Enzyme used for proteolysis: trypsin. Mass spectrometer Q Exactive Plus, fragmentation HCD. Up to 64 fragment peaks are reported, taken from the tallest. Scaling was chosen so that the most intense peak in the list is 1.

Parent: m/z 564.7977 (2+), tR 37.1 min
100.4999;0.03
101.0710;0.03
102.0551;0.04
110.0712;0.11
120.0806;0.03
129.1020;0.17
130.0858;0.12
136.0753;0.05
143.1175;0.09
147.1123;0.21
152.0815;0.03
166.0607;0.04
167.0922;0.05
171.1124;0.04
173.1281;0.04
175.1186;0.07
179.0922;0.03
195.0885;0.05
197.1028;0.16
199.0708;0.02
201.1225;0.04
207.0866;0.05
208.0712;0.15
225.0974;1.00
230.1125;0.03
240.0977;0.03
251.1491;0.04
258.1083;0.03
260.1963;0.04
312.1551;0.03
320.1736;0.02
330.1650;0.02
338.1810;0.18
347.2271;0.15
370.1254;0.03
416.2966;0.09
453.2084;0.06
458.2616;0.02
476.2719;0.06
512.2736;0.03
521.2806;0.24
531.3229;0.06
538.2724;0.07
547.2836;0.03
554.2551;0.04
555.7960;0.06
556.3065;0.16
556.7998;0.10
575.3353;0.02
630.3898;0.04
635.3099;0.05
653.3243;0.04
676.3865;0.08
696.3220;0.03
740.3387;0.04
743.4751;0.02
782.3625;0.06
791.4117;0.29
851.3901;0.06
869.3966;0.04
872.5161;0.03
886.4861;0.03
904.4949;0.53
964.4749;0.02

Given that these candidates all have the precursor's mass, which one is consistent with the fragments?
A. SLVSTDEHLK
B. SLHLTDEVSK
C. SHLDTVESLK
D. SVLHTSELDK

C fits best. Matched b and y ion counts: 5 for A, 5 for B, 16 for C and 2 for D.

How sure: 99%
Peaks accounted for: 225.0974 -> b2 | 904.4949 -> y8 | 791.4117 -> y7 | 521.2806 -> y9^2+ | 147.1123 -> y1 | 338.1810 -> b3 | 129.1020 -> y1-H2O | 197.1028 -> a2 | 347.2271 -> y3 | 130.0858 -> y1-NH3 | 110.0712 -> imm. H | 676.3865 -> y6 | 476.2719 -> y4 | 555.7960 -> prec-H2O^2+ | 782.3625 -> b7 | 453.2084 -> b4 | 851.3901 -> b8-H2O | 207.0866 -> b2-H2O | 635.3099 -> b6-H2O | 251.1491 -> int HL | 102.0551 -> imm. E | 653.3243 -> b6 | 869.3966 -> b8 | 554.2551 -> b5 | 201.1225 -> int TV | 173.1281 -> int TV-CO | 260.1963 -> y2 | 886.4861 -> y8-H2O | 512.2736 -> y9-H2O^2+ | 312.1551 -> int LDT-H2O | 320.1736 -> b3-H2O | 458.2616 -> y4-H2O | 575.3353 -> y5 | 330.1650 -> int LDT | 964.4749 -> b9-H2O
Probable co-eluting peptide: QEELVDIRK, 2+, precursor 565.31. Ions: 258.1083 -> b2 | 416.2966 -> y3 | 531.3229 -> y4 | 630.3898 -> y5 | 743.4751 -> y6 | 872.5161 -> y7